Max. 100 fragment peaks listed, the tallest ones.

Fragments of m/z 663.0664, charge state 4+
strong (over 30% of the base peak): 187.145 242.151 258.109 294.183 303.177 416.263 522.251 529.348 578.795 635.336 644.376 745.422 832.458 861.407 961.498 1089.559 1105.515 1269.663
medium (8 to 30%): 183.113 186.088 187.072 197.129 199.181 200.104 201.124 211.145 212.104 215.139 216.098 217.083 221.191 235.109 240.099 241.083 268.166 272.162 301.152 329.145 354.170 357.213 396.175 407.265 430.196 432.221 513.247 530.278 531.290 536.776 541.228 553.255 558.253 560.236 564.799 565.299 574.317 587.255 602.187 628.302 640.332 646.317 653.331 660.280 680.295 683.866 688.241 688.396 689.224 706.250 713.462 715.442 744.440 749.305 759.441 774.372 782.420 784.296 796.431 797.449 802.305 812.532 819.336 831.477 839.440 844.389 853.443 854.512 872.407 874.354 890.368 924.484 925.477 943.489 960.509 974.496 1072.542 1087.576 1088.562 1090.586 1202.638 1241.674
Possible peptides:
* NANDGM[Oxidation]SLAQTAEGALQESTN[Deamidated]ILQR (0.99)
Mods: oxidation on M6 and deamidation on N21; Error: +0.6 ppm; Intensity explained: 40%; Bonds covered: 13 of 24; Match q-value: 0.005; From protein: Flagellin (fliC, Q884Y7); Position in protein: 67-91; Order not fixed by the main ion series: N1-A2, N3-S7, Q10-A15, Q24-R25
Marked peaks:
| m/z | ion |
|---|---|
| 186.088 | b2 |
| 240.099 | internal-AEG-H2O |
| 242.151 | internal-GAL |
| 258.109 | internal-AEG |
| 272.162 | internal-SLA |
| 301.152 | internal-AQT |
| 303.177 | y2 |
| 329.145 | internal-AEGA |
| 416.263 | y3 |
| 430.196 | internal-QTAE |
| 529.348 | y4 |
| 536.776 | y9-NH3 2+ |
| 602.187 | b6-NH3 |
| 644.376 | y5 |
| 688.241 | b7-H2O |
| 689.224 | b7-NH3 |
| 706.250 | b7 |
| 745.422 | y6 |
| 802.305 | b8-NH3 |
| 819.336 | b8 |
| 832.458 | y7 |
| 890.368 | b9 |
| 943.489 | y8-H2O |
| 961.498 | y8 |
| 1072.542 | y9-NH3 |
| 1089.559 | y9 |
| 1202.638 | y10 |

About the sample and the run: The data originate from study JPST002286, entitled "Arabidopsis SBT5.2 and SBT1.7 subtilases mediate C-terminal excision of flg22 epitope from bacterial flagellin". The study sought Arabidopsis apoplastic proteases that cleave bacterial flagellin at the C-terminus of the flg22 epitope. Proteins secreted into submerged culture medium were separated by native two-dimensional electrophoresis, active gel pieces were found with a fluorescence-quenching substrate and identified by in-gel digestion proteomics. Flagellin digests made with medium from wild-type and subtilase mutant plants were compared, and the leaf apoplast proteome was compared with the submerged culture medium proteome. Recorded for this sample: organism: Arabidopsis thaliana; strain: Columbia; material: submerged culture medium; genotype: wild type; medium: B5 liquid medium with 1% sucrose; extract: Lys-C/trypsin digest. Protein cleavage by trypsin. Peptides were fragmented with HCD and the spectra were recorded on Q Exactive.